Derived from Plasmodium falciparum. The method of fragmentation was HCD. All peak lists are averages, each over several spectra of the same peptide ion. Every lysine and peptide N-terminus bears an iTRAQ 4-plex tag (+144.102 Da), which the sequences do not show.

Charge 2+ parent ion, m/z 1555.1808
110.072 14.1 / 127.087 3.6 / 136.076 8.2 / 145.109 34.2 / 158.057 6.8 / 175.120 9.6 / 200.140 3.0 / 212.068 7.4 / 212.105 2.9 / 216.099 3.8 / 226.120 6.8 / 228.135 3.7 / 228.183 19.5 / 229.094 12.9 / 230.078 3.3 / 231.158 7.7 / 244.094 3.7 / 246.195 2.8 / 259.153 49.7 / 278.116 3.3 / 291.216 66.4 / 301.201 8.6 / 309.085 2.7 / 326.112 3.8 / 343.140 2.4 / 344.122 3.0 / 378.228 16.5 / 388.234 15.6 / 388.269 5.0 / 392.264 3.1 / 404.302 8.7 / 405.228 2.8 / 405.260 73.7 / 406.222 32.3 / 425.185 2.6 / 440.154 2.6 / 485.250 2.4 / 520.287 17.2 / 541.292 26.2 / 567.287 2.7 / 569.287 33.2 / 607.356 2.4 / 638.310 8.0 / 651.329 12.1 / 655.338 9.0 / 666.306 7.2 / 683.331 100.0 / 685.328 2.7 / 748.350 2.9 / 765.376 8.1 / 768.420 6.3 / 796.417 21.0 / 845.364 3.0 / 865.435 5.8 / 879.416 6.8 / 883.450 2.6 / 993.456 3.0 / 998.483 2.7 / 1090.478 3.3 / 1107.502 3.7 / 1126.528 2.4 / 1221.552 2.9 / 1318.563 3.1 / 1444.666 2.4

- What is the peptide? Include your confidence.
  1. NFYNISNENGDNTFNNNNNNMDNK - 99%

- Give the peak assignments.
    291.216 y1
  405.260 y2
  520.287 y3
  651.329 y4
  765.376 y5
  879.416 y6
  993.456 y7
  1107.502 y8
  1221.552 y9
  259.153 b1
  406.222 b2
  569.287 b3
  683.331 b4
  796.417 b5
  883.450 b6
  1126.528 b8
  388.234 y2-NH3
  748.350 y5-NH3
  1090.478 y8-NH3
  1318.563 y10-NH3
  666.306 b4-NH3
  865.435 b6-H2O
  231.158 a1
  378.228 a2
  541.292 a3
  655.338 a4
  768.420 a5
  200.140 int. NI-CO
  216.099 int. NT
  228.135 int. NI
  229.094 int. NN
  230.078 int. DN
  244.094 int. NE
  278.116 int. YN
  343.140 int. NNN
  425.185 int. FYN
  136.076 immonium Y
  145.109 whole tag

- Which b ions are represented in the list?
  b1, b2, b3, b4, b5, b6 and b8.